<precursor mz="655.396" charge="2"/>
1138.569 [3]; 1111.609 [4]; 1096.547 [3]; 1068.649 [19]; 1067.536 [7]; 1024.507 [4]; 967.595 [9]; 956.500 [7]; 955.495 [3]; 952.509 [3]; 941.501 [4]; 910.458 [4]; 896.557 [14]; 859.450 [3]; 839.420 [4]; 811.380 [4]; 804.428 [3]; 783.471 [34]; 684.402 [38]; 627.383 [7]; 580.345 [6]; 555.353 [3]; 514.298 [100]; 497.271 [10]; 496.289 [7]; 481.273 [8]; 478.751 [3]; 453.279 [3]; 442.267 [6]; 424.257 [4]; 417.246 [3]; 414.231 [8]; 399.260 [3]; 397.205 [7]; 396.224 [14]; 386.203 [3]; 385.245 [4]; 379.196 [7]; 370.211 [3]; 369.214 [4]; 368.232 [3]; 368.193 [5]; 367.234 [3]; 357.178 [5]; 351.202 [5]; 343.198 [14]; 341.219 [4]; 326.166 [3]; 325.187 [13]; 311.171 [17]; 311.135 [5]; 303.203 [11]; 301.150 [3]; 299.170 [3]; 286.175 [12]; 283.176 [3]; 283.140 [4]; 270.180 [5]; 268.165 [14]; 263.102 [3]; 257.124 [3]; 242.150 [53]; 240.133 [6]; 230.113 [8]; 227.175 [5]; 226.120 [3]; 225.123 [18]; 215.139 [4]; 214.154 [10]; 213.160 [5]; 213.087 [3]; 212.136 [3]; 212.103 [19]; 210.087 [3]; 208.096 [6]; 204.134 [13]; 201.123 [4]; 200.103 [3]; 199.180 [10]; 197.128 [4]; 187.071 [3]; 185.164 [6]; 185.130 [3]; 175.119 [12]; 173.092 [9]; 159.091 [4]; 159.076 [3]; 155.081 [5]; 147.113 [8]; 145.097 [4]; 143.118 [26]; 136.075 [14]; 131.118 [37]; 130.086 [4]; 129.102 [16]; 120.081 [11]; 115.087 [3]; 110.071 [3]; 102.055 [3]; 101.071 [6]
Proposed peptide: LQTAIVGLPNVGK (near certain)
Chemical formula: C59H104N16O17 | Matched intensity: 64% | Backbone bonds with an ion: 11 of 12 | From protein: OBG-type G domain-containing protein (PTTT1_LOCUS25620, A0A8J9SA87) | Protein positions: 3-15 | Organism: Phaeodactylum tricornutum
Peak labels: Q immonium at 101.07, y1-H2O at 129.10, y1-NH3 at 130.09, internal-TA-CO at 145.10, y1 at 147.11, internal-TA-H2O at 155.08, internal-TA at 173.09, internal-AI at 185.13, internal-IV-CO at 185.16, y2 at 204.13, internal-PN at 212.10, internal-IV at 213.16, a2 at 214.15, b2-NH3 at 225.12, internal-QT at 230.11, b2 at 242.15, internal-GLP at 268.17, internal-IVG at 270.18, internal-QTA-H2O at 283.14, y3-NH3 at 286.18, internal-QTA at 301.15, y3 at 303.20, internal-PNV at 311.17, b3-H2O at 325.19, internal-AIVG at 341.22, b3 at 343.20, internal-VGLP at 367.23, internal-PNVG at 368.19, internal-TAIV at 385.25, b4-H2O at 396.22, b4-NH3 at 397.21, b4 at 414.23, y4 at 417.25, internal-LPNV at 424.26, y5-NH3 at 497.27, y5 at 514.30, y6 at 627.38, y7 at 684.40, y8 at 783.47, y9 at 896.56, y10 at 967.60, y11 at 1068.65

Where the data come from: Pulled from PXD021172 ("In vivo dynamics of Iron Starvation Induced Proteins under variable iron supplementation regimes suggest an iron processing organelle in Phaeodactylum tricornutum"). Organism of origin: Phaeodactylum tricornutum. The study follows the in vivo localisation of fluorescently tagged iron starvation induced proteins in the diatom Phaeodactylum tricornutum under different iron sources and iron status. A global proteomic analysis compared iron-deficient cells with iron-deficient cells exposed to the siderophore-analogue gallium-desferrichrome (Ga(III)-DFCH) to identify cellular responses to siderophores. Experimental condition: material: cells. Protease used: trypsin. The mass spectrometer was Q Exactive Plus.